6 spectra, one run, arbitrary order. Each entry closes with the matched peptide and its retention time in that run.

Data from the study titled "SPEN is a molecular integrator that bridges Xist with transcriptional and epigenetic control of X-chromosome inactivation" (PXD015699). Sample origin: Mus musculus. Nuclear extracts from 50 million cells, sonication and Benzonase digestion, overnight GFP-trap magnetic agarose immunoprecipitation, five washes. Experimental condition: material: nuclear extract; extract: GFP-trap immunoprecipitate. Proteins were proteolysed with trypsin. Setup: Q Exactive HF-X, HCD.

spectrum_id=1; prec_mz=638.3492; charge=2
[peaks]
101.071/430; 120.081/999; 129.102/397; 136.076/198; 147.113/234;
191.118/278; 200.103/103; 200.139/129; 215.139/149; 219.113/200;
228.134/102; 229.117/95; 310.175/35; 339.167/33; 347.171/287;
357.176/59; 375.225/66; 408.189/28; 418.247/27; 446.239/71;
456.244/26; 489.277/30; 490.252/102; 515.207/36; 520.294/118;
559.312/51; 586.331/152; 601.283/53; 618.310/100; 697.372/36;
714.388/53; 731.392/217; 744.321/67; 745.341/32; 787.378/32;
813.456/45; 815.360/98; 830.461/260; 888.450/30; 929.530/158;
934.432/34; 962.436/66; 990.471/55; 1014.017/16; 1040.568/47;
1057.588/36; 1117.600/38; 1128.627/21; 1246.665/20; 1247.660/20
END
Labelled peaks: 101.07 (Imm-Q), 120.08 (Imm-F), 129.10 (y1-H2O), 147.11 (y1), 191.12 (a2), 200.10 (AQ internal), 200.14 (QV-CO internal), 219.11 (b2), 228.13 (QV internal), 229.12 (DL internal), 347.17 (b3), 357.18 (LQD internal), 375.23 (y3), 418.25 (a4), 446.24 (b4), 456.24 (VLQD internal), 490.25 (y4), 520.29 (y9-H2O(2+)), 601.28 (y5-NH3), 618.31 (y5), 731.39 (y6), 830.46 (y7), 929.53 (y8), 1040.57 (y9-NH3), 1057.59 (y9), 1128.63 (y10)
Likeliest peptide: FAQVVLQDLDK (confidence 99%)
tR = 61.9 min

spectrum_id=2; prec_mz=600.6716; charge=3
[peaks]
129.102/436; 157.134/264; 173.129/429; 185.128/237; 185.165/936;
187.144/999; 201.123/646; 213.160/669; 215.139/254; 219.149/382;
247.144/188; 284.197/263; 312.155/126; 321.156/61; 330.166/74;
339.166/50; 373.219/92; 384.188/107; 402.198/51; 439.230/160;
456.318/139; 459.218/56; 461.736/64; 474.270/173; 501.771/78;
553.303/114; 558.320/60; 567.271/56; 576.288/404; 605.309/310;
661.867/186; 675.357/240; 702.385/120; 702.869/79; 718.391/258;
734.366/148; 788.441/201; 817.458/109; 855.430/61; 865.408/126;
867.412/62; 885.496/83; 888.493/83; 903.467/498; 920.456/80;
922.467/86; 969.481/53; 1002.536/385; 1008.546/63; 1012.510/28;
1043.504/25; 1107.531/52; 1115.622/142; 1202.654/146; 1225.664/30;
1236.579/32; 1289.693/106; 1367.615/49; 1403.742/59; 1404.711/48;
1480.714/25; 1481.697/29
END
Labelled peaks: 185.17 (a2), 213.16 (b2), 284.20 (b3), 402.20 (LNSS internal), 439.23 (y3), 501.77 (y8(2+)), 558.32 (y9(2+)), 576.29 (y4), 675.36 (y5), 788.44 (y6), 903.47 (y7), 1002.54 (y8), 1115.62 (y9), 1202.65 (y10), 1289.69 (y11)
Likeliest peptide: VLALNSSLVDLVHYTR (confidence 99%)
Probably co-isolated: SLEEGEGPIAVIMTPTR/3 at m/z 600.65, with 201.12 (b2), 330.17 (b3), 373.22 (y3), 474.27 (y4), 605.31 (y5), 718.39 (y6), 817.46 (y7), 888.49 (y8)
tR = 75.8 min

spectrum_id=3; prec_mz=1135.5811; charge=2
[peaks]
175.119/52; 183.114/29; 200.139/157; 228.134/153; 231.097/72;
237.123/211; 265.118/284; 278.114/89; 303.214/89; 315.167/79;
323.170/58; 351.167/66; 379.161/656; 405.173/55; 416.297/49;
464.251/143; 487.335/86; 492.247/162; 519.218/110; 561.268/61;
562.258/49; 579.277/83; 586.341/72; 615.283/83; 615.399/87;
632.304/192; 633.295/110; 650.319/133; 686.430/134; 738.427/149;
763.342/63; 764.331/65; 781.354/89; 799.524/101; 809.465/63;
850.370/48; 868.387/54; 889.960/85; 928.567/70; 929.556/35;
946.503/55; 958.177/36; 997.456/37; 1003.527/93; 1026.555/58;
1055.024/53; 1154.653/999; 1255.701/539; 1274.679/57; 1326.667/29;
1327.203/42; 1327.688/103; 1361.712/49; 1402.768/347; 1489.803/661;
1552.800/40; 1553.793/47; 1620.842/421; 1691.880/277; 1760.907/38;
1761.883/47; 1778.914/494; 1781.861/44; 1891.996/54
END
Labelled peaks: 200.14 (NI-CO internal), 228.13 (NI internal), 237.12 (a2), 265.12 (b2), 278.11 (YN internal), 303.21 (y2), 315.17 (NIS internal), 351.17 (a3), 379.16 (b3), 416.30 (y3), 464.25 (a4), 487.34 (y4), 492.25 (b4), 561.27 (b5-H2O), 579.28 (b5), 615.40 (y5), 632.30 (b6-H2O), 633.30 (b6-NH3), 650.32 (b6), 686.43 (y6), 763.34 (b7-H2O), 764.33 (b7-NH3), 781.35 (b7), 850.37 (b8-H2O), 868.39 (b8), 889.96 (y16(2+)), 946.50 (y17(2+)), 1003.53 (y18(2+)), 1154.65 (y10), 1255.70 (y11), 1402.77 (y12), 1489.80 (y13), 1620.84 (y14), 1691.88 (y15), 1760.91 (y16-H2O), 1761.88 (y16-NH3), 1778.91 (y16), 1892.00 (y17)
Likeliest peptide: TYNISAMSFTPEELAQALRK (confidence 99%)
tR = 81.3 min

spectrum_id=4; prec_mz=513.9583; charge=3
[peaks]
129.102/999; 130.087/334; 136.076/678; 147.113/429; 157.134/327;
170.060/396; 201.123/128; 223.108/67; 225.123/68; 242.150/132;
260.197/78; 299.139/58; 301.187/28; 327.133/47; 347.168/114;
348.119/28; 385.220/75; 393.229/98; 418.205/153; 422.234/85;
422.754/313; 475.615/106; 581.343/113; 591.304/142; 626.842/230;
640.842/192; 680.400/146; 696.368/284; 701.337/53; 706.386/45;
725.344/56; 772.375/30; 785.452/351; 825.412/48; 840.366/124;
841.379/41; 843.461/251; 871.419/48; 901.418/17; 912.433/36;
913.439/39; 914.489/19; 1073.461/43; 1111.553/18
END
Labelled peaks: 129.10 (y1-H2O), 130.09 (y1-NH3), 147.11 (y1), 201.12 (a2), 260.20 (y2), 385.22 (b3), 422.75 (y7(2+)), 475.62 (y12(3+)), 581.34 (b5), 591.30 (b10(2+)), 640.84 (b11(2+)), 696.37 (b6)
Likeliest peptide: DLRPVDNRQSVLK (confidence 99%)
tR = 32.1 min

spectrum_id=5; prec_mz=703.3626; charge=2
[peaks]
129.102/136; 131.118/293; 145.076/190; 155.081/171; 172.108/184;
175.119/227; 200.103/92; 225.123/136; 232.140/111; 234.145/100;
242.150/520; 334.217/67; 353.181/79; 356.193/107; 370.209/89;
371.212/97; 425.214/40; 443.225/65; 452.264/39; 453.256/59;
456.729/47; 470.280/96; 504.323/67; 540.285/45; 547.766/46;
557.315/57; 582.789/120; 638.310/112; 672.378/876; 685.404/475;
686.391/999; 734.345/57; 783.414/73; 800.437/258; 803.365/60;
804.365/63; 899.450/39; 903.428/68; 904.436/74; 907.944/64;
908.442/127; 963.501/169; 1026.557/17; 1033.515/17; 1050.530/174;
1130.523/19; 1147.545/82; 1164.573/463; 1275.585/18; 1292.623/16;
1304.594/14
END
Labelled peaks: 175.12 (y1), 225.12 (b2-NH3), 232.14 (y2), 242.15 (b2), 356.19 (b3), 425.21 (b4-H2O), 443.23 (b4), 557.32 (y5-H2O), 582.79 (y10(2+)), 638.31 (y11-NH3(2+)), 672.38 (y6), 734.35 (b6), 783.41 (y7-NH3), 800.44 (y7), 963.50 (y8), 1033.52 (y9-NH3), 1050.53 (y9), 1147.55 (y10-NH3), 1164.57 (y10), 1292.62 (y11)
Likeliest peptide: LQNSYQPTNKGR (confidence 99%)
tR = 20.8 min

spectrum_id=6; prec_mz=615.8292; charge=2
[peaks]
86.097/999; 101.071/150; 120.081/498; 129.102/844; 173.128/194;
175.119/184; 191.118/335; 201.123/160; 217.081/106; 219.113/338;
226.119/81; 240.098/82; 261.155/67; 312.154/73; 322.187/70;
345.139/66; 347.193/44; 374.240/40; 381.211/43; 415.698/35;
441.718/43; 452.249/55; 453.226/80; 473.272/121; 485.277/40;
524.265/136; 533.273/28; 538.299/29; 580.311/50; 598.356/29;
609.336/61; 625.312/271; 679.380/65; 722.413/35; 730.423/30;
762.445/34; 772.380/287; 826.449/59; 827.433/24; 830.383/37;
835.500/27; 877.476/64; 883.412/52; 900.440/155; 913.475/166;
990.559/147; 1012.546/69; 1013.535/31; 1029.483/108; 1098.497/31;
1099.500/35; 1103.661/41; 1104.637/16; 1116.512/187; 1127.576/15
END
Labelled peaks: 101.07 (Imm-Q), 120.08 (Imm-F), 129.10 (y1-H2O), 191.12 (a2), 201.12 (y2-NH3), 219.11 (b2), 381.21 (y3), 452.25 (y4), 580.31 (y5), 679.38 (y6), 826.45 (y7), 913.48 (y8), 1012.55 (y9)
Likeliest peptide: AFVSFVQAYAK (confidence 99%)
tR = 63.9 min